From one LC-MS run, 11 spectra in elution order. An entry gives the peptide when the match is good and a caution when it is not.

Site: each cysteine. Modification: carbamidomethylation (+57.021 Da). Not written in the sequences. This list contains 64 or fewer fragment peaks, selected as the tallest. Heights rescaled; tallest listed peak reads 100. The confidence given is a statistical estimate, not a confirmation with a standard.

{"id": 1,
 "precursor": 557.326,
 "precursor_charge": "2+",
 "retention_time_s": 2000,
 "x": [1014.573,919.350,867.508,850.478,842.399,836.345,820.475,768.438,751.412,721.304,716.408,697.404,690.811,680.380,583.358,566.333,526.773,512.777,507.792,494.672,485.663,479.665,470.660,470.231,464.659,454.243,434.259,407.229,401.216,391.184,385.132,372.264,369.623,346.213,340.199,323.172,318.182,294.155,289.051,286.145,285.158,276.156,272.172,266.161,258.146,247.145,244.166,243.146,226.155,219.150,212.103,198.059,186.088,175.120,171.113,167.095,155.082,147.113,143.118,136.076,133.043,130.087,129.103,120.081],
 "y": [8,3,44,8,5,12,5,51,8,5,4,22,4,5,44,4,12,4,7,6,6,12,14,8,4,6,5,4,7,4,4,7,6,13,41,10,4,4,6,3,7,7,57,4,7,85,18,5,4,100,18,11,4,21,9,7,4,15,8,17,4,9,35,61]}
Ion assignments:
| m/z | ion |
|---|---|
| 147.11 | y1 |
| 244.17 | y2 |
| 372.26 | y3 |
| 583.36 | y5 |
| 697.40 | y6 |
| 768.44 | y7 |
| 867.51 | y8 |
| 434.26 | y8++ |
| 1014.57 | y9 |
| 507.79 | y9++ |
| 247.15 | b2 |
| 346.21 | b3 |
| 129.10 | y1-H2O |
| 130.09 | y1-NH3 |
| 226.16 | y2-H2O |
| 566.33 | y5-NH3 |
| 680.38 | y6-NH3 |
| 751.41 | y7-NH3 |
| 850.48 | y8-NH3 |
| 219.15 | a2 |
| 143.12 | internal-VA-CO |
| 171.11 | internal-VA |
| 186.09 | internal-AN |
| 212.10 | internal-NP |
| 243.15 | internal-NK |
| 285.16 | internal-VAN |
| 318.18 | internal-FVA |
| 340.20 | internal-PNK |
| 454.24 | internal-NPNK |
| 120.08 | imm(F) |
Sequence: VFVANPNKPK (prob. 99%)

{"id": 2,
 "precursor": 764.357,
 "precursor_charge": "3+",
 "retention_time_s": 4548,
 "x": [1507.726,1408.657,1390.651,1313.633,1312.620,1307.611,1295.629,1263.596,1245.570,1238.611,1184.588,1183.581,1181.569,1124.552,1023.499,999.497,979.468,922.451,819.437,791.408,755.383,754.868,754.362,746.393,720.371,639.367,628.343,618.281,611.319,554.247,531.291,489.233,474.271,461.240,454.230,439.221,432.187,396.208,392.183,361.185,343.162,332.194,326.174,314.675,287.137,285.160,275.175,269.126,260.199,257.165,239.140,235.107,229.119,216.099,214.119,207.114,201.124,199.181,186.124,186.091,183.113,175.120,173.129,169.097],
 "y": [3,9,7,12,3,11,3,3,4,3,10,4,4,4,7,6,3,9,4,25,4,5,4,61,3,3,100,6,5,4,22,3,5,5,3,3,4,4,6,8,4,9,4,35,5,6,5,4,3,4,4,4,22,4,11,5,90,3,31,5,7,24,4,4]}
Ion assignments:
| m/z | ion |
|---|---|
| 175.12 | y1 |
| 361.19 | y3 |
| 474.27 | y4 |
| 531.29 | y5 |
| 628.34 | y6 |
| 314.68 | y6++ |
| 791.41 | y7 |
| 396.21 | y7++ |
| 229.12 | b2 |
| 392.18 | b3 |
| 611.32 | y6-NH3 |
| 201.12 | a2 |
| 207.11 | internal-YA-CO |
| 235.11 | internal-YA |
| 454.23 | internal-PGIAD |
Sequence: DLYAN[Deamidated]TVLSGDTTM[Oxidation]YPGIADR selected as M+1 (prob. 90%)

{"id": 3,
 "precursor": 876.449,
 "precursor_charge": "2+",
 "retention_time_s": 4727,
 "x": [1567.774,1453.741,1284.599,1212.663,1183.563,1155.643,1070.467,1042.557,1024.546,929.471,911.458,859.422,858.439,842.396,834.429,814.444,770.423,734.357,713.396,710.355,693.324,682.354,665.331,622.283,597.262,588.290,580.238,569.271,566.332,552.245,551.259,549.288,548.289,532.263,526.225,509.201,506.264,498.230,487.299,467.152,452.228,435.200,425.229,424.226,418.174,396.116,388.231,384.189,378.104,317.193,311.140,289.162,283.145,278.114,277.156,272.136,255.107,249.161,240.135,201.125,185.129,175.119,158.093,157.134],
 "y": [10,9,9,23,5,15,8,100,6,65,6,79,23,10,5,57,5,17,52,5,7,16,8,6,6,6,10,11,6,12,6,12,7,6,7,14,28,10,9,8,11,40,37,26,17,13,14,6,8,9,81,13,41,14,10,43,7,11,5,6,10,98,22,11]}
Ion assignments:
| m/z | ion |
|---|---|
| 175.12 | y1 |
| 317.19 | y3 |
| 388.23 | y4 |
| 487.30 | y5 |
| 713.40 | y7 |
| 814.44 | y8 |
| 929.47 | y9 |
| 1042.56 | y10 |
| 1155.64 | y11 |
| 1212.66 | y12 |
| 1453.74 | y15 |
| 1567.77 | y16 |
| 185.13 | b2 |
| 597.26 | b7 |
| 710.36 | b8 |
| 158.09 | y1-NH3 |
| 911.46 | y9-H2O |
| 1024.55 | y10-H2O |
| 435.20 | b5-H2O |
| 580.24 | b7-NH3 |
| 693.32 | b8-NH3 |
| 157.13 | a2 |
| 569.27 | a7 |
| 682.35 | a8 |
Sequence: LAND[Dehydrated]GSGILDTPEVAAAR (prob. 70%) / LANDGS[Dehydrated]GILDTPEVAAAR (prob. 15%)

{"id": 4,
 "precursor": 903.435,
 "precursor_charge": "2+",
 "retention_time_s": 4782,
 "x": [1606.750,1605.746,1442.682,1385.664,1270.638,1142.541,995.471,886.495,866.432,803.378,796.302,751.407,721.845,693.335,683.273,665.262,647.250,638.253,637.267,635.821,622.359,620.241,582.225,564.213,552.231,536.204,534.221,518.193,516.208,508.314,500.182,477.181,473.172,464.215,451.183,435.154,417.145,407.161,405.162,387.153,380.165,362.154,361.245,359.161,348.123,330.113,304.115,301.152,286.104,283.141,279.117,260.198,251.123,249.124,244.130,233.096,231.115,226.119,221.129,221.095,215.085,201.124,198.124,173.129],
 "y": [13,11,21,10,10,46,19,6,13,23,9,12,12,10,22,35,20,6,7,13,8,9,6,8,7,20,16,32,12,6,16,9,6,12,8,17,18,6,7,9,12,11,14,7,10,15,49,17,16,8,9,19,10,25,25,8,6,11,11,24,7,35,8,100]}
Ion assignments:
| m/z | ion |
|---|---|
| 260.20 | y2 |
| 361.25 | y3 |
| 508.31 | y4 |
| 622.36 | y5 |
| 751.41 | y6 |
| 866.43 | y7 |
| 995.47 | y8 |
| 1142.54 | y9 |
| 1270.64 | y10 |
| 635.82 | y10++ |
| 1385.66 | y11 |
| 693.34 | y11++ |
| 1442.68 | y12 |
| 721.85 | y12++ |
| 1605.75 | y13 |
| 803.38 | y13++ |
| 201.12 | b2 |
| 173.13 | a2 |
| 301.15 | internal-GN[Deamidated]K |
| 464.22 | internal-YGN[Deamidated]K |
| 1606.75 | y13 13C |
Sequence: SIYGN[Deamidated]KFEDENFTLK (prob. 99%)

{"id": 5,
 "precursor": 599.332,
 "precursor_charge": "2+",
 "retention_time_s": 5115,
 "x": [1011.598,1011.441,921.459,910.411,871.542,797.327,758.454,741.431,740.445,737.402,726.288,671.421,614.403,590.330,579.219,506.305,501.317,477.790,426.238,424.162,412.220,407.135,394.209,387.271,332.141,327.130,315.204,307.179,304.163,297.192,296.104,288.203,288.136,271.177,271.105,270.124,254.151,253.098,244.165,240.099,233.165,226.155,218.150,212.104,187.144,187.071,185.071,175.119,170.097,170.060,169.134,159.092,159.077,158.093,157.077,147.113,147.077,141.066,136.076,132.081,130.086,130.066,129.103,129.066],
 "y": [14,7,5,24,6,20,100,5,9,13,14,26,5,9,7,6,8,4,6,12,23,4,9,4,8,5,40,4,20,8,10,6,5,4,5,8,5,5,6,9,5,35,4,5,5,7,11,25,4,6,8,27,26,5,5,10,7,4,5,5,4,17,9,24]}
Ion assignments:
| m/z | ion |
|---|---|
| 175.12 | y1 |
| 288.20 | y2 |
| 387.27 | y3 |
| 501.32 | y4 |
| 614.40 | y5 |
| 671.42 | y6 |
| 758.45 | y7 |
| 871.54 | y8 |
| 477.79 | y9++ |
| 1011.60 | y10 |
| 506.31 | y10++ |
| 187.07 | b2 |
| 327.13 | b4 |
| 158.09 | y1-NH3 |
| 271.18 | y2-NH3 |
| 740.45 | y7-H2O |
| 741.43 | y7-NH3 |
| 159.08 | a2 |
| 590.33 | parent-H2O++ |
| 212.10 | internal-AGT[Dehydrated] |
| 254.15 | internal-GT[Dehydrated]I |
Sequence: DAGT[Dehydrated]ISGLNVLR (prob. 90%)

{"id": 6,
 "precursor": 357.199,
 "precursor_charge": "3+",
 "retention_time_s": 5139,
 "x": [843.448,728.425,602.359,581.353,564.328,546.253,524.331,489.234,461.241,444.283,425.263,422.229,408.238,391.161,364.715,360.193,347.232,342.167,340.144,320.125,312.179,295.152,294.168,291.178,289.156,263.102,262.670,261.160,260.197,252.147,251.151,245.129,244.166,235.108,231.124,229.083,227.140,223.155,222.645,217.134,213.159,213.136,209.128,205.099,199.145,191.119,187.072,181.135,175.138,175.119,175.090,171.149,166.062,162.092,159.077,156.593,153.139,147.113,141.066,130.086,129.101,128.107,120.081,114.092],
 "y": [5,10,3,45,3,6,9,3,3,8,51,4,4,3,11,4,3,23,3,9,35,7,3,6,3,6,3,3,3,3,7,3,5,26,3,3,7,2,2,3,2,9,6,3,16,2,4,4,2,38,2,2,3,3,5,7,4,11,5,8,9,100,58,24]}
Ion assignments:
| m/z | ion |
|---|---|
| 175.12 | y1 |
| 312.18 | y2 |
| 156.59 | y2++ |
| 425.26 | y3 |
| 213.14 | y3++ |
| 524.33 | y4 |
| 262.67 | y4++ |
| 581.35 | y5 |
| 291.18 | y5++ |
| 728.43 | y6 |
| 364.72 | y6++ |
| 843.45 | y7 |
| 422.23 | y7++ |
| 227.14 | b2 |
| 342.17 | b3 |
| 489.23 | b4 |
| 546.25 | b5 |
| 294.17 | y2-H2O |
| 295.15 | y2-NH3 |
| 408.24 | y3-NH3 |
| 564.33 | y5-NH3 |
| 209.13 | b2-H2O |
| 128.11 | a1 |
| 199.15 | a2 |
| 461.24 | a4 |
| 159.08 | internal-AD-CO |
| 187.07 | internal-AD |
| 205.10 | internal-FG |
| 213.16 | internal-VL |
| 223.16 | internal-LH-CO |
| 235.11 | internal-DF-CO |
| 251.15 | internal-LH |
| 263.10 | internal-DF |
| 320.13 | internal-DFG |
| 391.16 | internal-ADFG |
| 120.08 | imm(F) |
Sequence: [Acetyl]-LADFGVLHR (prob. 85%) / anything else (prob. 15%)

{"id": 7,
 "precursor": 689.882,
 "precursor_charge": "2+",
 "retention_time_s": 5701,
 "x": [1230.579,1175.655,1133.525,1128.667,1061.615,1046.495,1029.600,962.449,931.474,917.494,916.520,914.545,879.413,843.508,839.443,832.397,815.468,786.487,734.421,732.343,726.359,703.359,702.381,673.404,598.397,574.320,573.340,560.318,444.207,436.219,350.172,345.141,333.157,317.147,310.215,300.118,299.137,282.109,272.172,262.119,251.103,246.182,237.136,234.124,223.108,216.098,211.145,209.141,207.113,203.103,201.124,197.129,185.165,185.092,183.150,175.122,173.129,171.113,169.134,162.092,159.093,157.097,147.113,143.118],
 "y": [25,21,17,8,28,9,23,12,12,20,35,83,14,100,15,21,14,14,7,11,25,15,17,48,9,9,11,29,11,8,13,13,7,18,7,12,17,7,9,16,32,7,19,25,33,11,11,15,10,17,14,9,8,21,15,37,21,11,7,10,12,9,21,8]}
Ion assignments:
| m/z | ion |
|---|---|
| 175.12 | y1 |
| 560.32 | y5 |
| 673.40 | y6 |
| 786.49 | y7 |
| 843.51 | y8 |
| 914.55 | y9 |
| 1061.62 | y10 |
| 1175.66 | y11 |
| 203.10 | b2 |
| 317.15 | b3 |
| 185.09 | b2-H2O |
| 299.14 | b3-H2O |
| 300.12 | b3-NH3 |
| 333.16 | internal-NFA |
Sequence: TTNFAGIISQGLR selected as M+1 (prob. 99%)

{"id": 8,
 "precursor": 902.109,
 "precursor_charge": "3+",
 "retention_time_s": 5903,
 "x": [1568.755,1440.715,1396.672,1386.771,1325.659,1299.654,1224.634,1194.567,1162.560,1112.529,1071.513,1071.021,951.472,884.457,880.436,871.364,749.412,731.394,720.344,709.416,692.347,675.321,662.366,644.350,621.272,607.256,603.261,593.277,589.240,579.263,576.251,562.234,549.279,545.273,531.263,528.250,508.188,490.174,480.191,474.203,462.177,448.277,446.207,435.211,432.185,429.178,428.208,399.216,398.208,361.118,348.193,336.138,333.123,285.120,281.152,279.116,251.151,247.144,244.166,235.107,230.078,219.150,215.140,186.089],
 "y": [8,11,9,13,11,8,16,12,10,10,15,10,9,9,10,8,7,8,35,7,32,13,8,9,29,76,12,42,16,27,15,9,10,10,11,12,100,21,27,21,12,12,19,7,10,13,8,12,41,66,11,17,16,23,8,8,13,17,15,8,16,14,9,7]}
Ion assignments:
| m/z | ion |
|---|---|
| 448.28 | y4 |
| 1224.63 | y11 |
| 1325.66 | y12 |
| 1440.72 | y13 |
| 1568.76 | y15 |
| 549.28 | b6 |
| 662.37 | b7 |
| 880.44 | b9 |
| 951.47 | b10 |
| 531.26 | b6-H2O |
| 644.35 | b7-H2O |
| 731.39 | b8-H2O |
Sequence: HTGPGVLSMANAGADTN[Ammonia-loss]GSQFFITTVK (prob. 25%) / HTGPGVLSMANAGADTNGSQ[Ammonia-loss]FFITTVK (prob. 10%) / anything else (prob. 65%)

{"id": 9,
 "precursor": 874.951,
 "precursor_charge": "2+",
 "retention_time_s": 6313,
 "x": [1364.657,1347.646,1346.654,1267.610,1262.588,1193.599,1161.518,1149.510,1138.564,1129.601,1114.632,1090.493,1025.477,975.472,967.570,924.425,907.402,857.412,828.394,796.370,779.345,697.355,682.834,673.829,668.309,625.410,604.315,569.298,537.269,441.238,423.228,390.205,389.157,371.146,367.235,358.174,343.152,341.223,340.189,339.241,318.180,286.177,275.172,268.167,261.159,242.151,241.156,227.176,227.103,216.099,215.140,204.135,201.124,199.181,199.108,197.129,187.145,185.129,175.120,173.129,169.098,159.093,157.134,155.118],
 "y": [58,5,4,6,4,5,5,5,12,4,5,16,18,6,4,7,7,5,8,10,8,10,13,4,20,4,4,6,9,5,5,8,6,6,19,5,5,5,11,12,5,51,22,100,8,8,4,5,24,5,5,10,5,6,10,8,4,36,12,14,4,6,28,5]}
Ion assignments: -
Sequence: no reliable match

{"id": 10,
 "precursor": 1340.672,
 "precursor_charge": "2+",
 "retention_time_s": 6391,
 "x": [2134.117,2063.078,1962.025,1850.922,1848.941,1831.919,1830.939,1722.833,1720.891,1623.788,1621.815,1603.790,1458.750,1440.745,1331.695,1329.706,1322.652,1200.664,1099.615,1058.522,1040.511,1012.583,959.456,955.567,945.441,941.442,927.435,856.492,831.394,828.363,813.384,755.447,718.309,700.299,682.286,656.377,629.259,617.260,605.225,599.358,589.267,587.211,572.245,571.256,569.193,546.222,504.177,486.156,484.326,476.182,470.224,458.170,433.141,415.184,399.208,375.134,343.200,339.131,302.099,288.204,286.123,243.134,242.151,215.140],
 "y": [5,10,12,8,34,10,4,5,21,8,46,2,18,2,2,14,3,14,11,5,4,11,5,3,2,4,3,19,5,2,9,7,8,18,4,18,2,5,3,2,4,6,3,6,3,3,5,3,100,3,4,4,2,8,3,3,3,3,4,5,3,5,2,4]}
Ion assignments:
| m/z | ion |
|---|---|
| 288.20 | y2 |
| 484.33 | y4 |
| 599.36 | y5 |
| 656.38 | y6 |
| 755.45 | y7 |
| 856.49 | y8 |
| 955.57 | y9 |
| 1012.58 | y10 |
| 1099.62 | y11 |
| 1200.66 | y12 |
| 1329.71 | y13 |
| 1458.75 | y14 |
| 1621.82 | y15 |
| 1720.89 | y16 |
| 1848.94 | y17 |
| 1962.03 | y18 |
| 2063.08 | y19 |
| 2134.12 | y20 |
| 243.13 | b2 |
| 415.18 | b4 |
| 546.22 | b5 |
| 617.26 | b6 |
| 718.31 | b7 |
| 831.39 | b8 |
| 959.46 | b9 |
| 1058.52 | b10 |
| 1440.75 | y14-H2O |
| 1603.79 | y15-H2O |
| 1830.94 | y17-H2O |
| 1831.92 | y17-NH3 |
| 700.30 | b7-H2O |
| 813.38 | b8-H2O |
| 941.44 | b9-H2O |
| 1040.51 | b10-H2O |
| 215.14 | a2 |
| 589.27 | a6 |
| 242.15 | internal-IQ |
| 302.10 | internal-EGD |
| 343.20 | internal-TIQ |
| 375.13 | internal-GDMA |
| 433.14 | internal-EGDM |
Sequence: LEGDMATIQVYEETSGVTVGDPVLR selected as M+1 (prob. 99%)

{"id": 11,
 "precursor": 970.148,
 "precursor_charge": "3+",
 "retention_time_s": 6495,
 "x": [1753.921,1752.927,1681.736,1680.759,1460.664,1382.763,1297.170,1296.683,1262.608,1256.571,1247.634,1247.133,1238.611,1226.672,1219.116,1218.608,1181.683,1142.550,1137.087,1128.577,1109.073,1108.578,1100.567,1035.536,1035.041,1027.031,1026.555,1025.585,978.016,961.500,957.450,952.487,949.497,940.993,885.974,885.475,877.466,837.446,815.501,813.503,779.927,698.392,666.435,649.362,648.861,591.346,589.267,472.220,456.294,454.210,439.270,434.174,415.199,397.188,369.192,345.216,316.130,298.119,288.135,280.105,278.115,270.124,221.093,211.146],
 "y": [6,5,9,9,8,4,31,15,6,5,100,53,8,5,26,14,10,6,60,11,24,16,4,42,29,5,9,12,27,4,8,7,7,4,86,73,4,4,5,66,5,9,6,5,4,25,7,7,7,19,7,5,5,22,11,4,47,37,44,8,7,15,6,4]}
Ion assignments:
| m/z | ion |
|---|---|
| 456.29 | y4 |
| 666.44 | y6 |
| 813.50 | y7 |
| 1025.59 | y9 |
| 1181.68 | y10 |
| 591.35 | y10++ |
| 648.86 | y11++ |
| 698.39 | y12++ |
| 779.93 | y13++ |
| 885.48 | y15++ |
| 949.50 | y16++ |
| 978.02 | y17++ |
| 1035.04 | y18++ |
| 1108.58 | y19++ |
| 1137.09 | y20++ |
| 1218.61 | y21++ |
| 1247.13 | y22++ |
| 316.13 | b2 |
| 415.20 | b3 |
| 472.22 | b4 |
| 439.27 | y4-NH3 |
| 1752.93 | y15-NH3 |
| 940.99 | y16-NH3++ |
| 1128.58 | y20-NH3++ |
| 1238.61 | y22-NH3++ |
| 298.12 | b2-H2O |
| 397.19 | b3-H2O |
| 454.21 | b4-H2O |
| 288.14 | a2 |
| 211.15 | internal-PL |
| 221.09 | internal-GY |
| 278.12 | internal-NY |
| 369.19 | internal-DRP |
| 589.27 | internal-PNYVD |
| 649.36 | y11++ 13C |
| 885.97 | y15++ 13C |
| 1035.54 | y18++ 13C |
| 1109.07 | y19++ 13C |
| 1219.12 | y21++ 13C |
| 1247.63 | y22++ 13C |
| 1753.92 | y15-NH3 13C |
Sequence: EWVGYGFNGQPNYVDRPDFPLPAIR selected as M+1 (prob. 99%)

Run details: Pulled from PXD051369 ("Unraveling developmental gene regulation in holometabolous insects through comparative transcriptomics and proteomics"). Sample from Bombyx mori. Experimental condition: material: whole animal; time: pupa, day 3 post-pupation; stage: pupa. Protease used: trypsin. Instrument = Orbitrap Exploris 480; fragmentation = HCD.